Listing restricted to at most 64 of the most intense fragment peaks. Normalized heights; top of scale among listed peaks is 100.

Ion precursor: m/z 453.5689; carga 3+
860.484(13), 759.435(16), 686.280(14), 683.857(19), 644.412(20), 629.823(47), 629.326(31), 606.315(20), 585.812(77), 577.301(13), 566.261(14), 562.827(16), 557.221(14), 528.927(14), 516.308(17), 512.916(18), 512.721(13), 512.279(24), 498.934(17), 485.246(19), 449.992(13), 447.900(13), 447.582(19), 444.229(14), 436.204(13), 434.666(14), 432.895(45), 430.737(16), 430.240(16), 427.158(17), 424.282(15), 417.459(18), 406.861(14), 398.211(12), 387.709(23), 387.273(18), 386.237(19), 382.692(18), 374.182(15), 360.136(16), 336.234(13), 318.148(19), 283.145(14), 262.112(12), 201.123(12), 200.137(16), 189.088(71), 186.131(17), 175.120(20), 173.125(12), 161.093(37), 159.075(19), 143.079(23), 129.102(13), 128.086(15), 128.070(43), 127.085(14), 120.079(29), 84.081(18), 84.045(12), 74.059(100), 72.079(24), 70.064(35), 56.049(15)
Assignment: TSFYTDKEVIR (0.99)
Formula: C61H95N15O20 | Theoretical neutral mass: 1357.6878 Da | Precursor error: -2.1 ppm | Explained intensity: 46% | Cleavages seen: 9 of 10 | Stretches of unproven order: V9-I10
Peak annotations:
- 72.079: imm(V)
- 74.059: a1
- 84.045: imm(E-H2O)
- 84.081: imm(K-NH3)
- 120.079: imm(F)
- 161.093: a2
- 175.120: y1
- 189.088: b2
- 318.148: b3-H2O
- 387.273: y3
- 430.737: y7 2+
- 447.900: p-NH3 3+
- 512.279: y8 2+
- 516.308: y4
- 577.301: y9-NH3 2+
- 585.812: y9 2+
- 629.326: y10 2+
- 629.823: y10 2+ isotope
- 644.412: y5
- 759.435: y6
- 860.484: y7

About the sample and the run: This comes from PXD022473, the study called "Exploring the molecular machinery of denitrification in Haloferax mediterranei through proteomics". The sample was sourced from Haloferax mediterranei ATCC 33500. Experimental condition: strain: R-4 (ATCC 33500); material: membrane fraction (detergent micelles); genotype: wild type; treatment: anaerobic with 50 mM nitrate (denitrifying); time: 6 days anaerobic incubation; medium: 20% salt water with 0.5% yeast extract; extract: Triton X-100 solubilised membrane proteins; method: reversed-phase peptide LC, positive ESI QTOF, Auto MS/MS. Cleaved with trypsin. Fragmentation was carried out by CID.